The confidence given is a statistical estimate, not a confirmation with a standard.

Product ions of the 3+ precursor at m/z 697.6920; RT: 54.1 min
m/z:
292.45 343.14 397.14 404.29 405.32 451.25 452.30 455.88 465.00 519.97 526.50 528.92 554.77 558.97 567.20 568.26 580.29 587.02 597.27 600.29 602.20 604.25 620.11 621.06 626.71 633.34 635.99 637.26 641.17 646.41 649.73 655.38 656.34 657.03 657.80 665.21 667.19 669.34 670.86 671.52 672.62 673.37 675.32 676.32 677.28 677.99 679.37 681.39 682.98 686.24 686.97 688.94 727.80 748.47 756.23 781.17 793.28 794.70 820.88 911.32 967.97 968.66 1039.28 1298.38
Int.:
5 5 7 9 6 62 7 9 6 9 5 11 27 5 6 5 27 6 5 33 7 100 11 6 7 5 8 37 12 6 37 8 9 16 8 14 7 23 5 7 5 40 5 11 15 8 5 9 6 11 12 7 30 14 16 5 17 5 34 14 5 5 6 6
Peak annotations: {"y1+": 451.25, "y2+": 580.29, "y3+": 637.26, "y5+": 793.28, "y5++": 397.14, "b4+": 677.28, "b5+": 748.47, "b6+": 911.32, "b7+": 1039.28, "b8++": 600.29, "b9+": 1298.38, "b9++": 649.73, "b11++": 727.80, "b12++": 756.23, "b13++": 820.88, "y4-H2O+": 676.32, "y1+ isotope": 452.30}
Assignment: [TMTpro]-ADDAAYQC[Carbamidomethyl]VVGGEK[TMTpro] - 99%
Molecular formula: C77[13C]14H145N19[15N]4O30S
Mass error: -2.8 ppm
Backbone bonds with an ion: 9 of 13
Protein match: Myosin-binding protein C, cardiac-type (MYBPC3, Q14896)
Position in protein: 429-442
Taxon: Homo sapiens
Measured neutral mass: 2090.054 Da
Termini: one end was not made by the enzyme
Order taken from the database: A1-A4, V10-G11

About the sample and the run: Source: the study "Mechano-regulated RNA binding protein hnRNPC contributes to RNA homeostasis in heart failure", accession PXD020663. Organism(s): Homo sapiens. The protease here was trypsin. Fragment spectra were generated by CID and measured on Orbitrap Fusion Lumos. MS2 resolution: low (0.5 m/z tolerance).